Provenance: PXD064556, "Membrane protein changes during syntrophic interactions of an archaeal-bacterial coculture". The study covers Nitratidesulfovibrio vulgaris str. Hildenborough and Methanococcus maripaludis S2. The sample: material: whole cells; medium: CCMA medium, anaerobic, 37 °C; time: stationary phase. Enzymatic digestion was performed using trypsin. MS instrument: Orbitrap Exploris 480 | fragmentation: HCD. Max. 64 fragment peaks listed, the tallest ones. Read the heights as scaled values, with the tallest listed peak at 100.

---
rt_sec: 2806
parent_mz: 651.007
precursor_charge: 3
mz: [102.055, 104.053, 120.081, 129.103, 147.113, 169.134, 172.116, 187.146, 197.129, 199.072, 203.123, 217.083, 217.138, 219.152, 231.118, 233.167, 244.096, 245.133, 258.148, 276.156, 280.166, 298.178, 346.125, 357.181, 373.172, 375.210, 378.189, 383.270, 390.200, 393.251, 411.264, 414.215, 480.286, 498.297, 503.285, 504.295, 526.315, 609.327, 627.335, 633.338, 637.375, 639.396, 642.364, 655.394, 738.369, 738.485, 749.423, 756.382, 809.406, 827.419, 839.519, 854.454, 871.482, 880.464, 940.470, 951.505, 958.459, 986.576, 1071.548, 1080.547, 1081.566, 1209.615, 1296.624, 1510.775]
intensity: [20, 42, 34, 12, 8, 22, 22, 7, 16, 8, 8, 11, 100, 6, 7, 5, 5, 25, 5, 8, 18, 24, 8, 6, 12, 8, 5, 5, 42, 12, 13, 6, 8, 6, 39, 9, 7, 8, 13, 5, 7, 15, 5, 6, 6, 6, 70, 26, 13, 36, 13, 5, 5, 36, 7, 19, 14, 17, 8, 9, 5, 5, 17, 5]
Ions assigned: 102.055 (immonium E), 104.053 (immonium M), 120.081 (immonium F), 129.103 (y1-H2O), 147.113 (y1), 169.134 (int(PV-CO)), 197.129 (int(PV)), 199.072 (int(SE-H2O)), 203.123 (int(MV-CO)), 217.083 (int(SE)), 217.138 (a2), 231.118 (int(MV)), 244.096 (int(NE)), 245.133 (b2), 258.148 (y2-H2O), 276.156 (y2), 280.166 (int(PVT-H2O)), 298.178 (int(PVT)), 346.125 (int(SEE)), 357.181 (int(INE)), 373.172 (y3-NH3), 375.210 (y6++), 378.189 (int(MVF)), 390.200 (y3), 411.264 (int(IPVT)), 498.297 (int(PVTIS)), 503.285 (y4), 627.335 (int(PVTISE)), 637.375 (b6-H2O), 655.394 (b6), 749.423 (y6), 880.464 (y7), 951.505 (y8), 1071.548 (b10), 1080.547 (y9), 1296.624 (y11), 1510.775 (y13)
Top candidate: MIPVTISEEAMVFINEK 0.99
Modified residues: none; Formula: C87H143N19O27S2; From protein: Uncharacterized protein (HNP85_001693, A0A7J9S3K2); Location: 1-17; Neutral mass: 1949.999 Da; Order not shown by the fragments: M1-I2, P3-V4, T5-I6, S7-E8, V12-F13